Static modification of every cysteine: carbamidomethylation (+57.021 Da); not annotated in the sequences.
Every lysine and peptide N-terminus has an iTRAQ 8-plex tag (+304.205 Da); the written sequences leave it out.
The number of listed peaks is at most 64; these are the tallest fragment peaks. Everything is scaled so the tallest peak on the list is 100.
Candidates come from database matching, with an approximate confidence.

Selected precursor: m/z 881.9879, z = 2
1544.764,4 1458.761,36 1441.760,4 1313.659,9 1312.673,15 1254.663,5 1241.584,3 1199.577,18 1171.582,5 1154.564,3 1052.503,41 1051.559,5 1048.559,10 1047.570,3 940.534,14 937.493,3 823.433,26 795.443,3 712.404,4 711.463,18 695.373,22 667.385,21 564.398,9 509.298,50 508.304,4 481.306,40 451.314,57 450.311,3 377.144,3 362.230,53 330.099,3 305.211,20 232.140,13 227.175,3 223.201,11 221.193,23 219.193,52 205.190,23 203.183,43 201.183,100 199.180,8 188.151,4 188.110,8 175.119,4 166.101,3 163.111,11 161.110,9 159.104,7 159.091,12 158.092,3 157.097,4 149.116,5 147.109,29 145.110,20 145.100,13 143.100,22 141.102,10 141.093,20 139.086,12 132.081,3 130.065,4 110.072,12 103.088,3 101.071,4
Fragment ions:
immonium Q	101.071
immonium W	159.091
intact tag	305.211
b1+	362.230
int GGDF	377.144
y1+	451.314
a2+	481.306
b2+	509.298
y2+	564.398
a3+	667.385
b3+	695.373
y3+	711.463
a4+	795.443
b4+	823.433
y6+	940.534
y7-NH3+	1051.559
b7+	1052.503
a8+	1171.582
b8+	1199.577
y8+	1254.663
Shortlist:
1. GFWQGGDFIK, probability 99%
Modifications: only the fixed ones
Precursor error: -2.9 ppm
Explained intensity: 42%
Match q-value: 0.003

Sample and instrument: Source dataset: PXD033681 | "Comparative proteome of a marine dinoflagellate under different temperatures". The sample was prepared from Prorocentrum donghaiense. Sample conditions: material: cells; medium: K medium in filtered seawater (30 psu); itraq mix: 19, 22, 25 and 28 °C, two biological replicates each. The protein sample was treated with trypsin for digestion. Fragment spectra were generated by HCD and measured on Q Exactive.